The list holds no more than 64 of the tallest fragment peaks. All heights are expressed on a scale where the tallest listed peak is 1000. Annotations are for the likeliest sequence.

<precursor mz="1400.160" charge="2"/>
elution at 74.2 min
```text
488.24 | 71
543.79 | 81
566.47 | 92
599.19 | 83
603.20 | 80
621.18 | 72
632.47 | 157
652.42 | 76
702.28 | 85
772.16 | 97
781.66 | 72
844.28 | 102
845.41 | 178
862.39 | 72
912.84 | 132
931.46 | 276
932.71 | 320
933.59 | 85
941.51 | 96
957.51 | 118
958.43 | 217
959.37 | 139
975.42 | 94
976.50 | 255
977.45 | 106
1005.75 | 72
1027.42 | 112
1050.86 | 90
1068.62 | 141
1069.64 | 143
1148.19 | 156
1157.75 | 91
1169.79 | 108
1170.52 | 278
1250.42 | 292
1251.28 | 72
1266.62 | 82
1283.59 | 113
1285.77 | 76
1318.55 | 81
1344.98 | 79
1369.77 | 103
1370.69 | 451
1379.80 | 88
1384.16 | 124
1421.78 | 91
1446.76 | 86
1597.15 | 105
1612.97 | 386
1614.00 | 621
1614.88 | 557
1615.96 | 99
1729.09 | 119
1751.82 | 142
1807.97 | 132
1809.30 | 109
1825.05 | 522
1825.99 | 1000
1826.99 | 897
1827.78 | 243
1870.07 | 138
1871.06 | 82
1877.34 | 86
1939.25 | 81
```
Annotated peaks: y5 (632.47) | y8 (1068.62) | y9 (1169.79) | y11 (1369.77) | y13 (1612.97) | y15 (1825.05) | b5 (488.24) | b8 (862.39) | b9 (975.42) | y15-NH3 (1807.97) | b8-NH3 (845.41) | b9-H2O (957.51) | b9-NH3 (958.43) | b11-NH3 (1170.52) | b9-NH3 13C (959.37)
Plausible peptides:
  SVDADEMNIPDGWSLTHWINTEIR, 0.90
Modified residues: none; Calculated monoisotopic mass: 2798.2970 Da; Matched intensity: 24%; Neutral mass: 2798.305 Da

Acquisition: Biological source: Cutibacterium granulosum DSM 20700. The proteins underwent trypsin digestion. Note that the data were acquired on Orbitrap Fusion Lumos with CID fragmentation. Fragments were measured at unit resolution, so match them within 0.5 m/z.